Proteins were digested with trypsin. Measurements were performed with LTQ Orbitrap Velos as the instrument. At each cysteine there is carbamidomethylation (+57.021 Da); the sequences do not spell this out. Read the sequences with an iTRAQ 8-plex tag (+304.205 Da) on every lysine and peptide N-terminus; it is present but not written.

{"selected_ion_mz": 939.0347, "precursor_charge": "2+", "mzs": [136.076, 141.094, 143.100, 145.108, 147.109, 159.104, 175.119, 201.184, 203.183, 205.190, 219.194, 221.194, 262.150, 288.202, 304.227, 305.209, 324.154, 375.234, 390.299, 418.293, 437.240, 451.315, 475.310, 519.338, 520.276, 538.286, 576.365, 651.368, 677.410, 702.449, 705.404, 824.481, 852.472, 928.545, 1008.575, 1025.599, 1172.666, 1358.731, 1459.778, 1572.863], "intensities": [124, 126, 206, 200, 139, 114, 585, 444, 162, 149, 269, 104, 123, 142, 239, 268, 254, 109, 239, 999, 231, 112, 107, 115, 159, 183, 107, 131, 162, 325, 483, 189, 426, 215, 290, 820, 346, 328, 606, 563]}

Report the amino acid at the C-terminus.
Arginine, written R.

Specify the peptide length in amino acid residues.
Residues: 14.

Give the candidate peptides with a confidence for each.
LTGEFPPELTLLSR
Posterior probability: 99%

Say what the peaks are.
[(175.12, "y1"), (262.15, "y2"), (324.15, "int PPE"), (375.23, "y3"), (390.30, "a1"), (418.29, "b1"), (437.24, "int PPEL"), (519.34, "b2"), (538.29, "int PPELT"), (576.37, "b3"), (651.37, "int PPELTL"), (677.41, "a4"), (702.45, "y6"), (705.40, "b4"), (824.48, "a5"), (852.47, "b5"), (928.55, "y8"), (1008.58, "y9-NH3"), (1025.60, "y9"), (1172.67, "y10"), (1358.73, "y12"), (1459.78, "y13")]